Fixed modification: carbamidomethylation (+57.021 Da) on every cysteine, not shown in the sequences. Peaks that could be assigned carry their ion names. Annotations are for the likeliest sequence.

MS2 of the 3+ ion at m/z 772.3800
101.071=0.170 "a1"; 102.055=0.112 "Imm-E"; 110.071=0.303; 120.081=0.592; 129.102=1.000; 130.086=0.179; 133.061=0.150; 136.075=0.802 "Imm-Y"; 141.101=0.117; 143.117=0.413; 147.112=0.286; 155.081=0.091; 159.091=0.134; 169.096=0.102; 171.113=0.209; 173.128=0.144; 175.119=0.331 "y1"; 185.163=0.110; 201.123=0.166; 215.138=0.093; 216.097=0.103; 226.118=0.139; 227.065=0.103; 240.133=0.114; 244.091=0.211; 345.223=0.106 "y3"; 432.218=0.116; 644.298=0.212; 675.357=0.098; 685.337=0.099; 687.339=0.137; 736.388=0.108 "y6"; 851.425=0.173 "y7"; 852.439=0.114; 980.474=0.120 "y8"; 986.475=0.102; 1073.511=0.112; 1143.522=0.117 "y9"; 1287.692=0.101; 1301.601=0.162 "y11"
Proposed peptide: QTVAKNKDQGTYEDYVEGLR via the M+1 peak (confidence 0.45); alternatively QTVAKN[Deamidated]KDQGTYEDYVEGLR (confidence 0.25); alternatively QTVAKNKDQ[Deamidated]GTYEDYVEGLR (confidence 0.15); alternatively Q[Deamidated]TVAKNKDQGTYEDYVEGLR (confidence 0.05)
Species: Homo sapiens

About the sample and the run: The sample was taken from Homo sapiens. Recorded for this sample: material: peripheral blood mononuclear cells; treatment: untreated control; extract: cytoplasmic proteins; method: LC-MS/MS, Q Exactive. Dissociation method: HCD.